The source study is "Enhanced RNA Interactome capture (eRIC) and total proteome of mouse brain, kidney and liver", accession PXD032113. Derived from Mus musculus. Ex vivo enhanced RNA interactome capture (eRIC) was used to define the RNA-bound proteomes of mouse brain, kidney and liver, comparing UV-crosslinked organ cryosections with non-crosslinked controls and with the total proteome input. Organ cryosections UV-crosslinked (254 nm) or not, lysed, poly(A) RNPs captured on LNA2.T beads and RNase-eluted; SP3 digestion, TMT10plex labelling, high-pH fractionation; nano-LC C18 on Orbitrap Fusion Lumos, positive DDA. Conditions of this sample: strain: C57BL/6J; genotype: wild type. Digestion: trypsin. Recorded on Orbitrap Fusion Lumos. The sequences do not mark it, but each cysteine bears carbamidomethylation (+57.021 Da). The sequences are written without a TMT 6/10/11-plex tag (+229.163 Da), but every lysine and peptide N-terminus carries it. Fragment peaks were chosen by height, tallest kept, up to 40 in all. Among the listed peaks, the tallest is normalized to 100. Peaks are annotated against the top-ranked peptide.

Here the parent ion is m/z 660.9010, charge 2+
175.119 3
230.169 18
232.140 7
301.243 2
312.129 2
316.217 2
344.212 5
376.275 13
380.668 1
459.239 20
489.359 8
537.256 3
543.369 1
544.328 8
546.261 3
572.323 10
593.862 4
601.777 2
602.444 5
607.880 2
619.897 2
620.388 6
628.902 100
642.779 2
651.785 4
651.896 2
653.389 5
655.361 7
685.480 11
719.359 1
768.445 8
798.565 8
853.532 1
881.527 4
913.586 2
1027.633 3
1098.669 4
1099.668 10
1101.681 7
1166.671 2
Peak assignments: y1 +K (376.275), y2 +I (489.359), y3 +L (602.444), b1 +N (344.212), b2 +D (459.239), b3 +I (572.323), b4 +M(ox) (719.359), y4-64 (685.480), y5-64 (798.565), y6-64 (913.586), b4-64 (655.361), b5-64 (768.445), b6-64 (881.527), a1 (316.217), a3 (544.328), prec-64^2 (628.902), prec-18^2 (651.896), cleaved tag (230.169)
Best hit: NDIM(ox)LIK, 0.95
PTMs: oxidation on M4
Elemental formula: C53[13C]8H107N11[15N]2O16S
Precursor error: -1.1 ppm
Share of listed intensity explained: 76%
Bond coverage: 6 of 6
Precursor neutral mass: 1319.787 Da
Residues whose order the peaks leave open: none